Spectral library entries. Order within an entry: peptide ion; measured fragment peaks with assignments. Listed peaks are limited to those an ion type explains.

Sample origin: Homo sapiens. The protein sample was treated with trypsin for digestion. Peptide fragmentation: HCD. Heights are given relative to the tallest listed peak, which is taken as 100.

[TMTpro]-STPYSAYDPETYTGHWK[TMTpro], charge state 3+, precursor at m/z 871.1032
110.071 85 imm(H)
136.075 97 imm(Y)
305.215 47 cleaved tag
310.140 19 PET-H2O internal
328.150 24 PET internal
392.247 34 b1+
451.321 100 y1+
493.294 85 b2+
637.399 89 y2+
753.411 19 b4+
774.459 19 y3+
831.475 26 y4+
840.443 22 b5+
911.483 27 b6+
932.533 20 y5+
1189.571 34 b8+
Probability: 99%

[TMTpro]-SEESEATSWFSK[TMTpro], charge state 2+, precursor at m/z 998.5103
159.091 12 imm(W)
305.216 46 cleaved tag
392.248 28 b1+
451.321 82 y1+
493.294 13 a2+
520.342 7 y2-H2O+
521.290 34 b2+
538.353 100 y2+
622.338 18 a3+
650.331 46 b3+
685.421 85 y3+
719.353 7 b4-H2O+
737.362 34 b4+
838.410 20 a5+
848.400 13 b5-H2O+
866.407 78 b5+
871.503 45 y4+
909.450 9 a6+
937.444 73 b6+
958.531 53 y5+
989.507 8 precursor-H2O++
1010.501 8 a7+
1020.481 17 b7-H2O+
1038.495 54 b7+
1059.578 32 y6+
1097.524 9 a8+
1107.512 43 b8-H2O+
1125.522 47 b8+
1130.620 25 y7+
1259.661 7 y8+
1283.607 23 a9+
1293.588 21 b9-H2O+
1311.602 20 b9+
1346.690 16 y9+
1430.678 9 a10+
1440.652 8 b10-H2O+
1441.666 9 b10-H2O+ M+1
1458.674 25 b10+
1545.712 7 b11+
Probability: 99%

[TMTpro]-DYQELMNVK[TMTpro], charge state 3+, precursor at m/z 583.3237
136.075 17 imm(Y)
246.090 7 MN internal
258.108 3 QE internal
305.215 22 cleaved tag
420.242 39 b1+
451.321 72 y1+
550.389 20 y2+
555.309 6 a2+
647.405 8 y3-NH3+
664.431 26 y3+
683.367 7 a3+
711.363 45 b3+
778.448 7 y4-NH3+
795.472 10 y4+
812.411 14 a4+
823.377 3 b4-NH3+
840.405 100 b4+
925.496 4 a5+
953.489 20 b5+
Probability: 99%